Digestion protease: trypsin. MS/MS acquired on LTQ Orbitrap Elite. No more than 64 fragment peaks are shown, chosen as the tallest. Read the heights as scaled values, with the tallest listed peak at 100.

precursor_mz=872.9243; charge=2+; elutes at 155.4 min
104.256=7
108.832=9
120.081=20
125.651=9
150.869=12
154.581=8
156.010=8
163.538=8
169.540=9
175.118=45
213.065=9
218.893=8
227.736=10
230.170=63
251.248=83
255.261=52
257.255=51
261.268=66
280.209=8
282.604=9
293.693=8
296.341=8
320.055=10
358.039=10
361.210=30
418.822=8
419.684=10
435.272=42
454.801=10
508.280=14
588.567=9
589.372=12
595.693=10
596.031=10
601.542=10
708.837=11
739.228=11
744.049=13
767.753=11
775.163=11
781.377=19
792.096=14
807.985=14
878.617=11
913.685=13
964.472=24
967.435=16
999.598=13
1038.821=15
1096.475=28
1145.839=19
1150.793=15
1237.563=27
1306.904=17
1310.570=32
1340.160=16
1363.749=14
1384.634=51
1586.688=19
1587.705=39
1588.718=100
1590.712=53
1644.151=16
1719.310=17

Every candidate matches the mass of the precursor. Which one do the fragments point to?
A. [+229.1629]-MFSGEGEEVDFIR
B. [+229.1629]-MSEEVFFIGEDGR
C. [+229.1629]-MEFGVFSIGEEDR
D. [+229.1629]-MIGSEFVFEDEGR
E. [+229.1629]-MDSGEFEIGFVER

Select A ([+229.1629]-MFSGEGEEVDFIR). Matched b and y ions: 11 for A, 3 for B, 3 for C, 3 for D and 3 for E.

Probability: 0.99
Annotated peaks: 120.081 = imm F; 175.118 = y1; 230.170 = whole tag; 361.210 = b1; 435.272 = y3; 508.280 = b2; 781.377 = b5; 964.472 = y8; 967.435 = b7; 1096.475 = b8; 1237.563 = y11; 1310.570 = b10; 1384.634 = y12